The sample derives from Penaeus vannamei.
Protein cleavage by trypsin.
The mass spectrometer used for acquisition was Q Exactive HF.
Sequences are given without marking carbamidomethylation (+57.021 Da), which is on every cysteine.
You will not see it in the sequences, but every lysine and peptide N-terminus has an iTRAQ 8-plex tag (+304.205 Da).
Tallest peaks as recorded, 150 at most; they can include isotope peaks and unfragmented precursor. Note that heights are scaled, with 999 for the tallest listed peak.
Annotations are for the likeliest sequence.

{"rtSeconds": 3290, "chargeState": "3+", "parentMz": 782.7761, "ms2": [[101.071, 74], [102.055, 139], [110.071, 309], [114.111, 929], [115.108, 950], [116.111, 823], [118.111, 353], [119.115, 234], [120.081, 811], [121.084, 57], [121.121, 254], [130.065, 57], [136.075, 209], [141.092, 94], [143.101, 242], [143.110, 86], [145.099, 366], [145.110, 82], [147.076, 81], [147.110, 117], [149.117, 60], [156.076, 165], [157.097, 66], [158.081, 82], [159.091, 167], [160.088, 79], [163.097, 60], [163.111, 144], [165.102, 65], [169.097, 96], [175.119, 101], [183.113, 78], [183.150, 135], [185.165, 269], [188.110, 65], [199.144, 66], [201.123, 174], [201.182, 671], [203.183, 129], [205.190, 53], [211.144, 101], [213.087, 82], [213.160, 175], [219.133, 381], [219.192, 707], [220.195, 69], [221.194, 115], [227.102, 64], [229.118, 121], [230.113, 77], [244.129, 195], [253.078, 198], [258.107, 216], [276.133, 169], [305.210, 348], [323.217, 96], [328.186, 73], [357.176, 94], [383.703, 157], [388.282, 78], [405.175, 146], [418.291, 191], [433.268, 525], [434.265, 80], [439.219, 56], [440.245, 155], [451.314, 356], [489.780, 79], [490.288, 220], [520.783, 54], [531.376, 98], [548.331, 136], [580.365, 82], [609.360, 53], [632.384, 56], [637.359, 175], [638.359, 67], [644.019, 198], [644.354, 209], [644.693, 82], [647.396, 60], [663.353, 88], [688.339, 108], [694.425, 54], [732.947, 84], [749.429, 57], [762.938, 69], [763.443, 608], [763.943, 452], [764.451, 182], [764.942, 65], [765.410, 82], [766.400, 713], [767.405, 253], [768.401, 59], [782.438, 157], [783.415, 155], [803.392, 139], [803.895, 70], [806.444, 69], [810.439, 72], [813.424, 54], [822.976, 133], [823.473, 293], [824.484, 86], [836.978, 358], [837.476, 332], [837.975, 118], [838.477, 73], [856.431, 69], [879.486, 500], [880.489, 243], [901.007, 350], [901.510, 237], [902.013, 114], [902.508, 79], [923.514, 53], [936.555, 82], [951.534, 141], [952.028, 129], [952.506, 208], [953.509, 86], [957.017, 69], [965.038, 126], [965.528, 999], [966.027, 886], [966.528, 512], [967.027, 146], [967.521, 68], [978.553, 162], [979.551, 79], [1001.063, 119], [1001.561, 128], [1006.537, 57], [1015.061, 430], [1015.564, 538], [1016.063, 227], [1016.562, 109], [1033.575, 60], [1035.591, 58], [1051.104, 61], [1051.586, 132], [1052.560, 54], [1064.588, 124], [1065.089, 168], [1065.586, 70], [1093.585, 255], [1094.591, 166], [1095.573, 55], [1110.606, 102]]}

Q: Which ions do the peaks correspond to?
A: [(219.133, "y2"), (433.268, "b1"), (490.288, "b2"), (637.359, "b3"), (766.400, "b4"), (879.486, "b5"), (978.553, "b6"), (1093.585, "b7"), (763.443, "b8(2+)"), (836.978, "b9(2+)"), (901.007, "b10(2+)"), (965.528, "b11(2+)"), (1015.061, "b12(2+)"), (1064.588, "b13(2+)"), (201.123, "y2-H2O"), (957.017, "b11-NH3(2+)"), (609.360, "a3"), (1065.586, "a7"), (328.186, "internal LVD"), (357.176, "internal QEV"), (405.175, "internal FQE"), (837.476, "internal KFQE"), (101.071, "imm Q"), (102.055, "imm E"), (305.210, "intact tag"), (114.111, "reporter"), (115.108, "reporter"), (116.111, "reporter"), (118.111, "reporter"), (119.115, "reporter"), (121.121, "reporter"), (638.359, "b3 13C"), (763.943, "b8(2+) 13C"), (764.451, "b8(2+) 13C2"), (767.405, "b4 13C"), (838.477, "internal KFQE 13C"), (880.489, "b5 13C"), (901.510, "b10(2+) 13C"), (902.013, "b10(2+) 13C2"), (902.508, "b10(2+) 13C3"), (966.027, "b11(2+) 13C"), (966.528, "b11(2+) 13C2"), (967.027, "b11(2+) 13C3"), (979.551, "b6 13C"), (1015.564, "b12(2+) 13C"), (1016.063, "b12(2+) 13C2"), (1016.562, "b12(2+) 13C3"), (1065.089, "b13(2+) 13C"), (1094.591, "b7 13C")]

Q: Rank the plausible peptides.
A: QGFELVDKFQEVVIS
ID confidence: 0.99